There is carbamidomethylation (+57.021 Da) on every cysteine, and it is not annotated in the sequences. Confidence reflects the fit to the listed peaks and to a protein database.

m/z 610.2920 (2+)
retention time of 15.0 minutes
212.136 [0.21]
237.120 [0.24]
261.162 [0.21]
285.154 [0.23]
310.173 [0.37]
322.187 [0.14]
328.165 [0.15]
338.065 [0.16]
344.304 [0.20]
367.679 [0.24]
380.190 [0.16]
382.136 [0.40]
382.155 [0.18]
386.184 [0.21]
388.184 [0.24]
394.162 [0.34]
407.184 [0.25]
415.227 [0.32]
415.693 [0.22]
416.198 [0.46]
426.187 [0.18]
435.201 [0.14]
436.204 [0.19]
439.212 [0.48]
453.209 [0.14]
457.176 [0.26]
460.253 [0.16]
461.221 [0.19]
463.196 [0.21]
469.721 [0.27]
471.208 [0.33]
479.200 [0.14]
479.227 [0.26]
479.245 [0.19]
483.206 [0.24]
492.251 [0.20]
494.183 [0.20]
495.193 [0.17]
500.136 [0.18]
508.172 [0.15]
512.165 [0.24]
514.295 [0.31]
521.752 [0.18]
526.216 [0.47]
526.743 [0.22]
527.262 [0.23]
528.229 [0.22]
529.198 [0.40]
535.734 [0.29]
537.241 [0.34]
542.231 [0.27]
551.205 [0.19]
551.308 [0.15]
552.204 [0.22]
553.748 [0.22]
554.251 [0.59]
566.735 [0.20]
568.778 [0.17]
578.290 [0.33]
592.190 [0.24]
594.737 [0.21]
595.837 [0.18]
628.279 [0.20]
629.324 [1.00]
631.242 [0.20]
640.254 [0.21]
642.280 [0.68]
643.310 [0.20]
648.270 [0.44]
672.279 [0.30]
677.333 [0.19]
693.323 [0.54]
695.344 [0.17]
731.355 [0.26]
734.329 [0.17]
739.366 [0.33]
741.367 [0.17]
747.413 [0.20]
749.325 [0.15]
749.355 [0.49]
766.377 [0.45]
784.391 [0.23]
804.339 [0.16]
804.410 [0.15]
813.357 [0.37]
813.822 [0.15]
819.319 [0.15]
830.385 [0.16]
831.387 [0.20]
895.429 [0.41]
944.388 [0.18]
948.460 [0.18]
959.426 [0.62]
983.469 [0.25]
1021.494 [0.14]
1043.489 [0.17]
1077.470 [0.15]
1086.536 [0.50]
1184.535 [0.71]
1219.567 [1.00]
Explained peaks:
261.162  b2
407.184  y7-NH3^2+
415.227  y4-CH4SO
415.693  y7^2+
461.221  y4-H2O
471.208  y8-H2O^2+
479.227  y4
514.295  y5-CH4SO
521.752  y9-CH4SO^2+
527.262  b4
528.229  b9-H2O^2+
537.241  b9^2+
553.748  y9^2+
578.290  y5
629.324  y6-CH4SO
642.280  b5
693.323  y6
741.367  b6
813.357  y7-NH3
830.385  y7
895.429  y8-CH4SO
959.426  y8
Best hit: IFEHDVANM[+15.9949]K - secure, 99%
Formula: C53H82N14O17S | Theoretical neutral mass: 1218.5703 Da | Explained intensity: 28% | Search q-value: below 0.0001 | Source protein: LOW QUALITY PROTEIN: apolipoprotein Bb, tandem duplicate 1 (apobb.1, A0A6P6RLQ1) | Protein positions: 279-288 | Order not shown by the fragments: A7-M9

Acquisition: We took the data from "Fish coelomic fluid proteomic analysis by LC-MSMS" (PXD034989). The proteins were cleaved with trypsin. The spectra were recorded on timsTOF Pro.